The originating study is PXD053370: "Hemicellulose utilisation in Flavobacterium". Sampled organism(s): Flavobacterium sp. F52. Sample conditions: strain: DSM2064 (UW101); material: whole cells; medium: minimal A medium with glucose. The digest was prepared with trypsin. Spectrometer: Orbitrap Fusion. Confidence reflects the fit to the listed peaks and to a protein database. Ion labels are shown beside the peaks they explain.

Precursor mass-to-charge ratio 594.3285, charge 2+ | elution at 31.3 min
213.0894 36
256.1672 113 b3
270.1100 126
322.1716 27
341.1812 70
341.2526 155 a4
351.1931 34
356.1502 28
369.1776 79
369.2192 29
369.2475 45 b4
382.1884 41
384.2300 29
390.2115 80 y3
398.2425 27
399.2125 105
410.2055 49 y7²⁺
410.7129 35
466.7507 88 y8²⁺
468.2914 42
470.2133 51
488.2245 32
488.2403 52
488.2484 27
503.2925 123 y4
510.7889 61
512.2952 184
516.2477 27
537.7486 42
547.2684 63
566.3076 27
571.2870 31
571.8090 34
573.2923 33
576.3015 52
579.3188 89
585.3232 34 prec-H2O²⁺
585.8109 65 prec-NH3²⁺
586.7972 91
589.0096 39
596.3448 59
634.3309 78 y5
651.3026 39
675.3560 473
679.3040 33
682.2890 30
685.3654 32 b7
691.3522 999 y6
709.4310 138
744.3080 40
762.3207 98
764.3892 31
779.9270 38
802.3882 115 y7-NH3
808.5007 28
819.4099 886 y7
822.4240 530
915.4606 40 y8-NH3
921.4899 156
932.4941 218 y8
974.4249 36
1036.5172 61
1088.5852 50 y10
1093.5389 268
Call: VGVIQGMLTNR
Confidence: confident
Modified residues: none
Molecular formula: C50H90N16O15S
Intensity explained: 46%
Bond coverage: 7 of 10
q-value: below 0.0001
Observed mass: 1186.642 Da